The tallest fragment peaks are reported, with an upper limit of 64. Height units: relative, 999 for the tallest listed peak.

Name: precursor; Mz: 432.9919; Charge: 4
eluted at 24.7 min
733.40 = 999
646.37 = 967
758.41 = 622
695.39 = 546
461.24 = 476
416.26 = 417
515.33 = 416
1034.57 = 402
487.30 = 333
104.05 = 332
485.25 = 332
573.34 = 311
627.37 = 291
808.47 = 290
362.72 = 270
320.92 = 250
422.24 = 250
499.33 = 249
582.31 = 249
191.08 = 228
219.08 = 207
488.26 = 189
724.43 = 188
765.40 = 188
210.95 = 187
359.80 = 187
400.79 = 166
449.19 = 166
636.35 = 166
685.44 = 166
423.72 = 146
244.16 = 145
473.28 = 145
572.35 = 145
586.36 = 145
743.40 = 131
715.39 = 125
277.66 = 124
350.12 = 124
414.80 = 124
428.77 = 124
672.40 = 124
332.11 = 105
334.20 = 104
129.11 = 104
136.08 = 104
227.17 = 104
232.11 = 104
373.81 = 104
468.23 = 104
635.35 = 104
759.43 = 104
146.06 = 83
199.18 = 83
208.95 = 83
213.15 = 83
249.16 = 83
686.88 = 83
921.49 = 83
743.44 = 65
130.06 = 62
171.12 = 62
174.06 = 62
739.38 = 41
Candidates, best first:
- C[+57.0215]VKPPIIYGDVSRPK: 99%
Molecular formula: C78H129N21O21S
Theoretical neutral mass: 1727.9393 Da
Intensity explained: 29%
Observed mass: 1727.938 Da
Labelled peaks: y7 758.41, b6 695.39, y8²⁺ 461.24, y9 1034.57, y4 487.30, b4 485.25, b7 808.47, b5 582.31, y2 244.16, y5 586.36, b13²⁺ 743.40, a2 232.11, b4-NH3 468.23, y8 921.49

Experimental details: The biological material was derived from Actinidia chinensis. Extracellular vesicles (pollensomes) were isolated from the medium of kiwi pollen germinated in vitro and profiled by proteomics. The aim was to characterise the vesicle proteome and its markers such as ALIX homolog. EVs pelleted by ultracentrifugation (100000 g) from germination medium, lysed in RIPA, S-trap trypsin digestion, RP-HPLC (C18 microflow) on TripleTOF 6600+, data-dependent acquisition (Top 30). Sample conditions: material: extracellular vesicles from pollen; treatment: germinated pollen; medium: germination medium (10% sucrose, boric acid, calcium nitrate). Enzymatic digestion was performed using trypsin. The spectra were recorded on TripleTOF 6600.